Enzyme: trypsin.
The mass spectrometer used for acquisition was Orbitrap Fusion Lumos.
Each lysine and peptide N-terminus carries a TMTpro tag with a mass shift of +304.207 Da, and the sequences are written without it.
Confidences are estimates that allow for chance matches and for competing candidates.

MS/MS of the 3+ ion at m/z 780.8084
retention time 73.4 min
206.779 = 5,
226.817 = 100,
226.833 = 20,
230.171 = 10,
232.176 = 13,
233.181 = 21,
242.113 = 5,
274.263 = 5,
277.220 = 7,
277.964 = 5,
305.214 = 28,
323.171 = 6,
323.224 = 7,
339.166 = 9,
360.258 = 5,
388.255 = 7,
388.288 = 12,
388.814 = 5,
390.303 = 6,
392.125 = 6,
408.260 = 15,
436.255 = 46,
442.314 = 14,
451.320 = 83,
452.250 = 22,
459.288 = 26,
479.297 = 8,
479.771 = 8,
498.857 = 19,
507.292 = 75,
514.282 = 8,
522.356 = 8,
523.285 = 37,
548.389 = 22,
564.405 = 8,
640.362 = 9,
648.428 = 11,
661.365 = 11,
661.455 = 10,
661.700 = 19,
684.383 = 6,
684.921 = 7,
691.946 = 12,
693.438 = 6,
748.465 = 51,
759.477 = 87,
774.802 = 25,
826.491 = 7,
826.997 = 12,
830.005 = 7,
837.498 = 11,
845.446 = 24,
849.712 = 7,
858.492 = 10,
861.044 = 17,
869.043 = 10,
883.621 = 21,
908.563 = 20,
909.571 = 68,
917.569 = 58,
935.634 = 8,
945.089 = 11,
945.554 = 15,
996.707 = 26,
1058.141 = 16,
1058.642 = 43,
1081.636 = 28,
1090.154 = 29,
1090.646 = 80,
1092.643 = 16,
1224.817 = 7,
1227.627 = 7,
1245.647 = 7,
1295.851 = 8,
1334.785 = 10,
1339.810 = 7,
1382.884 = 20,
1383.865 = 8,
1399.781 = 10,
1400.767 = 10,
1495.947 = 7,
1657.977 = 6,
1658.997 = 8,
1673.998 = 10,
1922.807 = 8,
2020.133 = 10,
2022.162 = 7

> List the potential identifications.
M(ox)APPQISAEVLKK
Estimated probability: 99%

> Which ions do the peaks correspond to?
305.214	intact tag
323.171	internal-PPQ
436.255	internal-PPQI
442.314	y2++
451.320	y1
452.250	b1
459.288	b2-CH4SO
498.857	y3++
523.285	b2
548.389	y4++
648.428	y6++
691.946	y7++
759.477	precursor-CH4SO+++
774.802	precursor-H2O+++
845.446	b5
861.044	y10++
883.621	y2
909.571	y11++
945.089	y12++
945.554	b12++
996.707	y3
1224.817	y5
1227.627	b9-H2O
1245.647	b9
1295.851	y6
1382.884	y7

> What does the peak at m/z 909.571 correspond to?
That peak, m/z 909.571, is y11++: the last 11 residues (PPQISAEVLKK), charge 2+.

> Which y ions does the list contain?
y1, y2, y3, y4, y5, y6, y7, y10, y11 and y12.